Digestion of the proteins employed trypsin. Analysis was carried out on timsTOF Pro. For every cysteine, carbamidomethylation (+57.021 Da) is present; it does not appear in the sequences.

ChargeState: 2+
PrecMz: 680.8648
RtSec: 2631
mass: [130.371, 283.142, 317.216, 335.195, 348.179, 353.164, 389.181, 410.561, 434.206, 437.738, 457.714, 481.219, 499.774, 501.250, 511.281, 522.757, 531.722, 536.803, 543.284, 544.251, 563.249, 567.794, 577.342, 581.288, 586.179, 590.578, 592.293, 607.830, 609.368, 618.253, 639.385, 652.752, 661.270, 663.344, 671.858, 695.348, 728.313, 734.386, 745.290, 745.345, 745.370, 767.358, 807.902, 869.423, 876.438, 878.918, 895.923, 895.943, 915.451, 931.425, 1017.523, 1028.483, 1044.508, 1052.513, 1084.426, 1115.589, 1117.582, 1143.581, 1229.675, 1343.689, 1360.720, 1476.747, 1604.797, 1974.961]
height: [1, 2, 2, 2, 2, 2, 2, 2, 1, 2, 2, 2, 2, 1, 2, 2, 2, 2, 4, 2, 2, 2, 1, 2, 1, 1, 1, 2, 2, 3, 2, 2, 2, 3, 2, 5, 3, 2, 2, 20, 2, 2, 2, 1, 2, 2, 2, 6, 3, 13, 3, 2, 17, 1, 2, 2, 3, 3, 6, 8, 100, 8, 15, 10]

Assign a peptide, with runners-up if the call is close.
RSEAVSDWLVAK
Certainty: confident
Could also be: n/a

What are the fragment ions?
317.22	y3
522.76	b9^2+
543.28	b5
671.86	p-H2O^2+
728.31	b7-NH3
745.35	b7
931.43	b8
1044.51	b9
1117.58	y10
1143.58	b10
1360.72	p

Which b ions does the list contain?
b5, b7, b8, b9 and b10.

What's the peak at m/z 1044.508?
Peak at m/z 1044.508, assigned b9: the first 9 residues (RSEAVSDWL), charge 1+.

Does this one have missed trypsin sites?
The number of missed sites is 1: after R1.